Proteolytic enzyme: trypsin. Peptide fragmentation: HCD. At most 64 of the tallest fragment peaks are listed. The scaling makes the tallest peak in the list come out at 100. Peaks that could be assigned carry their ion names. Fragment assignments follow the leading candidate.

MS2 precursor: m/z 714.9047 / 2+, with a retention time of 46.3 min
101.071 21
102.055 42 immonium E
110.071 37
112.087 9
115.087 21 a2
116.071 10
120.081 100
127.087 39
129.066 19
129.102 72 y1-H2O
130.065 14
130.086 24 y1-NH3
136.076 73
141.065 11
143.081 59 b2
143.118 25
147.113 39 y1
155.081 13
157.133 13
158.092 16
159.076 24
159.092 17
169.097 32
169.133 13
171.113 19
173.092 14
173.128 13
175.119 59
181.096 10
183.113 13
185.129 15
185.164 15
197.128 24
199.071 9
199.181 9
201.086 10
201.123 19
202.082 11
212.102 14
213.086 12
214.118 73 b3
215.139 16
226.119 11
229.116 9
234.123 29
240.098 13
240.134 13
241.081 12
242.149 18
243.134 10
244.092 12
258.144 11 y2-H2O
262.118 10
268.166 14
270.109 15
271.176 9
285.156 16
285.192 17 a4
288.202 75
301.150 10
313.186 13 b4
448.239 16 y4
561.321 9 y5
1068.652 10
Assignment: AAAVAALSNVLTAEK 90%
Mods: none
Bonds covered: 6 of 14
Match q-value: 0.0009